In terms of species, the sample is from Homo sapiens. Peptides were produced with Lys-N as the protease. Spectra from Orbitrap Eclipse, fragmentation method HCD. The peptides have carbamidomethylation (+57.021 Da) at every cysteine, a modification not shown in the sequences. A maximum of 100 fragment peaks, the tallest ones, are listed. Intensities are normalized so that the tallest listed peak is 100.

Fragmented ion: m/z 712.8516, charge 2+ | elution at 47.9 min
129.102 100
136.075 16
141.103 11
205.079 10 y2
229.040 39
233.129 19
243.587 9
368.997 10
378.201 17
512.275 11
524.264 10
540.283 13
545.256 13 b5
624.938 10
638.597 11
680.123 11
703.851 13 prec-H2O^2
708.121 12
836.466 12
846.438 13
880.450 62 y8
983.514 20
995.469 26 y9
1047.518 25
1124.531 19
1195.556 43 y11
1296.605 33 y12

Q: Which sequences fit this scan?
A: KTAEN(+0.98)FRALSTGE, probability 99%

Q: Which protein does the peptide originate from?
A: Peptidyl-prolyl cis-trans isomerase A-like 4F (PPIAL4F, P0DN26), residues 31 to 43 (other genes whose proteins hold it: 6).

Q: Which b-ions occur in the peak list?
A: b5.

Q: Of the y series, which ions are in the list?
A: y2, y8, y9, y11 and y12.